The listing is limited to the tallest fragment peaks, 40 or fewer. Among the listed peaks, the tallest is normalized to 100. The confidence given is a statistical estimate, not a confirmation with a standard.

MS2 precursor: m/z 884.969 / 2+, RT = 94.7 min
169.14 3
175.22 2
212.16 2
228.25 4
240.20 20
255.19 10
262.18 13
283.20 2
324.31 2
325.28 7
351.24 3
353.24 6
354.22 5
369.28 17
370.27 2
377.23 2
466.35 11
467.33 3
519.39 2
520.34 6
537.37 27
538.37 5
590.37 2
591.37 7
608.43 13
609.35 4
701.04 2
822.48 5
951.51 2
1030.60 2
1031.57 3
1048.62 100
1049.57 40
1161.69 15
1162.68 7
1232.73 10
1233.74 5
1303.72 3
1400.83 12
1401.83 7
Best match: [+27.9949]-ILNPAAIPEGQFIDSR - strong, 85%
Modifications: formylation on the N-terminus
Formula: C79H125N21O25
Monoisotopic mass: 1767.9155 Da
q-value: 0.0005
Protein match: Myosin-7 (MYH7, P12883)
Position in protein: 724-739
Organism: Homo sapiens
Observed mass: 1767.923 Da
Interpreted peaks: 175.22 y1; 255.19 b2; 262.18 y2; 351.24 b3-18; 369.28 b3; 370.27 b3 13C; 377.23 y3; 466.35 b4; 519.39 b5-18; 520.34 b5-17; 537.37 b5; 538.37 b5 13C; 590.37 b6-18; 591.37 b6-17; 608.43 b6; 609.35 b6 13C; 701.04 y13(2+); 822.48 y7; 951.51 y8; 1030.60 y9-18; 1031.57 y9-17; 1048.62 y9; 1049.57 y9 13C; 1161.69 y10; 1162.68 y10 13C; 1232.73 y11; 1233.74 y11 13C; 1303.72 y12; 1400.83 y13; 1401.83 y13 13C

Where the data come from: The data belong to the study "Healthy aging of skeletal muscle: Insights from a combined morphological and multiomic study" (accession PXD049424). The sample derives from Homo sapiens. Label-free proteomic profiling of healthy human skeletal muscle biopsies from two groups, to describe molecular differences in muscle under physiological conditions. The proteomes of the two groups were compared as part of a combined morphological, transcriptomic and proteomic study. Experimental condition: material: skeletal muscle biopsy; clinical group: healthy (no neuromuscular disorder); extract: whole tissue protein lysate, tryptic digest. The protease used was trypsin. Which instrument and fragmentation? Orbitrap Fusion Lumos and HCD. Fragment m/z values are accurate only to about 0.5.